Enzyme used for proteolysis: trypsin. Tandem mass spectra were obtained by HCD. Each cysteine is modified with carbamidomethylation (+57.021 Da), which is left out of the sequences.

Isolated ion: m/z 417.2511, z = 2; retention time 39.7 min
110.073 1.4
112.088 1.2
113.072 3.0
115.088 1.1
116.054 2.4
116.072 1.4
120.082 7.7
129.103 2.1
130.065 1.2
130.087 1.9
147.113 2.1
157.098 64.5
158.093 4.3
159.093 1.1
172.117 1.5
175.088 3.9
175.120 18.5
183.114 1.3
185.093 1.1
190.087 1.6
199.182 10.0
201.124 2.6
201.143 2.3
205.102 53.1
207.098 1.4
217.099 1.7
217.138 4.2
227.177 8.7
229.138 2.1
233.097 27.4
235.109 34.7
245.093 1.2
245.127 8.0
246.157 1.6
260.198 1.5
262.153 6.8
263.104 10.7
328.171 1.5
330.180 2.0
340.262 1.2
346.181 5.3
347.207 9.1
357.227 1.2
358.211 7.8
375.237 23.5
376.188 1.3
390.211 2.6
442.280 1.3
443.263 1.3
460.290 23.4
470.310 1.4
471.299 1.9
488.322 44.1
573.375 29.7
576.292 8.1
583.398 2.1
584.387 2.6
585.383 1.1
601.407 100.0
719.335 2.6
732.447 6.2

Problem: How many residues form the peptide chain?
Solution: The peptide has 7 residues.

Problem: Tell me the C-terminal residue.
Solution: Arginine, written R.

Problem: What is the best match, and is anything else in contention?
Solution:
* TMLLLSR - 0.99

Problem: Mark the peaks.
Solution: y5+ (601.407), a2+ (205.102), y4+ (488.322), b2+ (233.097), y3+ (375.237), y1+ (175.120), int LL-CO (199.182), int LL (227.177), y2-NH3+ (245.127), y3-NH3+ (358.211), y2+ (262.153), y6+ (732.447), b3+ (346.181), y1-NH3+ (158.093), int LS (201.124), y5-H2O+ (583.398), y4-NH3+ (471.299), b3-H2O+ (328.171), y4-H2O+ (470.310), int LS-H2O (183.114), int LLL (340.262), imm R-NH3 (112.088), y3-H2O+ (357.227)

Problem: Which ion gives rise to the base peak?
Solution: mz=601.407; ion=y5+; description=the last 5 residues (LLLSR), charge 1+